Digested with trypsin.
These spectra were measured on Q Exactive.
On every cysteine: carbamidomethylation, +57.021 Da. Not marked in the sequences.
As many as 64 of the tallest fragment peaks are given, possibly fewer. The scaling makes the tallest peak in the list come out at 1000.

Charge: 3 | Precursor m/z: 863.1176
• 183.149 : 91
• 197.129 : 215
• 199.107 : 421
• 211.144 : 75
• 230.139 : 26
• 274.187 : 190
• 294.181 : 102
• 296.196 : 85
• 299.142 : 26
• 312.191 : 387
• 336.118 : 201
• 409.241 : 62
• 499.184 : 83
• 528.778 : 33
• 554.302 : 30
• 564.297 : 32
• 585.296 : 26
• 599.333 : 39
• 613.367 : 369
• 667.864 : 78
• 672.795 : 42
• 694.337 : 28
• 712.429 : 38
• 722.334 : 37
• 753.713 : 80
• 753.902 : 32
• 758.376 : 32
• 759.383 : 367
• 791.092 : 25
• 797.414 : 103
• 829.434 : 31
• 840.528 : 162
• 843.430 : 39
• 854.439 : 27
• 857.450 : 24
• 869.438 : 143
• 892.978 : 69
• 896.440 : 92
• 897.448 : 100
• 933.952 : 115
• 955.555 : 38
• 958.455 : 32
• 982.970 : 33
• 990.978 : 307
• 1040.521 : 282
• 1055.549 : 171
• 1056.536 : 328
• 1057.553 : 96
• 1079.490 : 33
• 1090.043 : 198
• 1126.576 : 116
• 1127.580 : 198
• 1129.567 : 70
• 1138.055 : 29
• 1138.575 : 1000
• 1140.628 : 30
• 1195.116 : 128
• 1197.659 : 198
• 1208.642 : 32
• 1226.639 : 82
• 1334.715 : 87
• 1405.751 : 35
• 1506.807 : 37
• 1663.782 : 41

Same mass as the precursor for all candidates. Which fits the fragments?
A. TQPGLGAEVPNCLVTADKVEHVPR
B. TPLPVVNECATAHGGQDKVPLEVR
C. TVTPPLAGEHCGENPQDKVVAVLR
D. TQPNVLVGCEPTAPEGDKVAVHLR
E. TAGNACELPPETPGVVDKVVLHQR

TPLPVVNECATAHGGQDKVPLEVR, option B. Matched b and y ion counts: 2 for A, 23 for B, 0 for C, 0 for D and 0 for E.

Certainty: almost certain
Interpreted peaks: y2 274.187 | y5 613.367 | y6 712.429 | y7 840.528 | y8 955.555 | y10 1140.628 | y11 1197.659 | y11²⁺ 599.333 | y12 1334.715 | y12²⁺ 667.864 | y13 1405.751 | y14 1506.807 | y14²⁺ 753.902 | y16²⁺ 869.438 | y17²⁺ 933.952 | y18²⁺ 990.978 | y19²⁺ 1040.521 | y20²⁺ 1090.043 | y21²⁺ 1138.575 | y21³⁺ 759.383 | y22²⁺ 1195.116 | y23³⁺ 829.434 | b2 199.107 | b3 312.191 | b4 409.241 | y21-H2O²⁺ 1129.567 | b3-H2O 294.181 | p-NH3³⁺ 857.450 | internal PL-CO 183.149 | internal PV 197.129 | internal PL 211.144 | internal PVV 296.196